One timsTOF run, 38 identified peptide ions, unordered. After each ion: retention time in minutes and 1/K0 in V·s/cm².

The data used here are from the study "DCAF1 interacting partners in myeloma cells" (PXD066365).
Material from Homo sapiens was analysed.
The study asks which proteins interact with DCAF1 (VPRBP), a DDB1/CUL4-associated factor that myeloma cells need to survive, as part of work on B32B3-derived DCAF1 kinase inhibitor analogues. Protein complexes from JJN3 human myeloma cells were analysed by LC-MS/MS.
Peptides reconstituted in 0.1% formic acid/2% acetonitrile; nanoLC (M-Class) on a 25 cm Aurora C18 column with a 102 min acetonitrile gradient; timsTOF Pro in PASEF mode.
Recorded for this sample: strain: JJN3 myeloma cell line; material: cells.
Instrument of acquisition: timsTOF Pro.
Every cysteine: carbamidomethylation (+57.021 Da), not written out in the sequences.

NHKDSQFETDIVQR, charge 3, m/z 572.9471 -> 1/K0 0.771, RT 43.0 min
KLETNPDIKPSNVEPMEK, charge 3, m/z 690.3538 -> 1/K0 0.902, RT 51.5 min
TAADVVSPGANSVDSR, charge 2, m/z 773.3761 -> 1/K0 0.975, RT 46.9 min
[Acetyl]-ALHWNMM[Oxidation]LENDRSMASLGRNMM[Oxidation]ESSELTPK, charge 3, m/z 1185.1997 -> 1/K0 1.077, RT 93.2 min
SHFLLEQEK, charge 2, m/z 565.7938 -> 1/K0 0.871, RT 43.5 min
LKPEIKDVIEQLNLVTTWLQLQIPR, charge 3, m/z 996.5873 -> 1/K0 1.085, RT 118.6 min
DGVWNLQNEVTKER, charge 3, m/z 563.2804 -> 1/K0 0.811, RT 71.5 min
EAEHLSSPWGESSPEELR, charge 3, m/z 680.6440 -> 1/K0 0.825, RT 69.8 min
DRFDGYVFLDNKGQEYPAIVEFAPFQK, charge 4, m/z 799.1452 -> 1/K0 1.024, RT 105.0 min
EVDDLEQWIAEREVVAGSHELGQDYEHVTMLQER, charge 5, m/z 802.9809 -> 1/K0 0.974, RT 102.0 min
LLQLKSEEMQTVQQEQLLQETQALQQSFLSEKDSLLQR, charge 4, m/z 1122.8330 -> 1/K0 1.230, RT 107.7 min
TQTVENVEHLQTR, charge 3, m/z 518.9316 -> 1/K0 0.803, RT 43.3 min
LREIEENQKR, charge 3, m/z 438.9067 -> 1/K0 0.745, RT 11.5 min
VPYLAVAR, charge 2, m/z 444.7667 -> 1/K0 0.784, RT 57.0 min
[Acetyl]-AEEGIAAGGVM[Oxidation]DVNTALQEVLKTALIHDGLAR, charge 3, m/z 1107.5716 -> 1/K0 1.319, RT 116.9 min
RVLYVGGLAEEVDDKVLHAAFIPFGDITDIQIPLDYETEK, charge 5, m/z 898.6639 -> 1/K0 0.999, RT 114.5 min
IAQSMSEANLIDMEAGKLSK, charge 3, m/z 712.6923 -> 1/K0 0.944, RT 83.4 min
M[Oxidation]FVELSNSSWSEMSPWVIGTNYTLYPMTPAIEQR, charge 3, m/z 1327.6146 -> 1/K0 1.184, RT 112.6 min
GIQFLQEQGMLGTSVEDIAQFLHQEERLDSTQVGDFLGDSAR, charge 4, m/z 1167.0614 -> 1/K0 1.233, RT 117.3 min
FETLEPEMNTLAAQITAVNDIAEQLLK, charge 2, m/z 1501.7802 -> 1/K0 1.461, RT 118.9 min
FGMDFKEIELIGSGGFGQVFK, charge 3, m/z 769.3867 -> 1/K0 0.928, RT 110.0 min
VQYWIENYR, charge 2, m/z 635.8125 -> 1/K0 0.930, RT 74.3 min
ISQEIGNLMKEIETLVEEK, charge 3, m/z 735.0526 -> 1/K0 0.898, RT 114.0 min
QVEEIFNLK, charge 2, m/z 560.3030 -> 1/K0 0.874, RT 74.7 min
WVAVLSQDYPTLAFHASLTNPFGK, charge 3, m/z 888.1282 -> 1/K0 0.993, RT 106.9 min
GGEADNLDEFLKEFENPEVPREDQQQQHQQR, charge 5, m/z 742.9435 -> 1/K0 0.922, RT 95.2 min
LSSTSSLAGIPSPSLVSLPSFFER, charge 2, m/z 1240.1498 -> 1/K0 1.278, RT 111.1 min
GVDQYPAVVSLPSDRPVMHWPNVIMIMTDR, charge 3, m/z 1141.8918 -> 1/K0 1.091, RT 118.9 min
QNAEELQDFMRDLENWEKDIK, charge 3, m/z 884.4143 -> 1/K0 1.056, RT 109.2 min
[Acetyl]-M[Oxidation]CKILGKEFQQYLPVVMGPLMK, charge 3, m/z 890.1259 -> 1/K0 1.085, RT 105.3 min
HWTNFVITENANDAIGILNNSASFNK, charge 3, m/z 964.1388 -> 1/K0 1.004, RT 101.3 min
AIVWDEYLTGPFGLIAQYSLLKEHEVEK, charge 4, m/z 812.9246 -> 1/K0 1.015, RT 112.1 min
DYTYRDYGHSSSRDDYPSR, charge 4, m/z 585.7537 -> 1/K0 0.845, RT 42.7 min
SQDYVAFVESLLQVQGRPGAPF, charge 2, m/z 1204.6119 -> 1/K0 1.261, RT 116.2 min
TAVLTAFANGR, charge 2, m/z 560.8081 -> 1/K0 0.871, RT 62.4 min
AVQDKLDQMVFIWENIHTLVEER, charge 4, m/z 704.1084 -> 1/K0 0.892, RT 111.0 min
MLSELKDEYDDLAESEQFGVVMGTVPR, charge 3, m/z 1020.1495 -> 1/K0 1.174, RT 104.6 min
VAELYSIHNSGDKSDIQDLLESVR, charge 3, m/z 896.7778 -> 1/K0 1.015, RT 93.2 min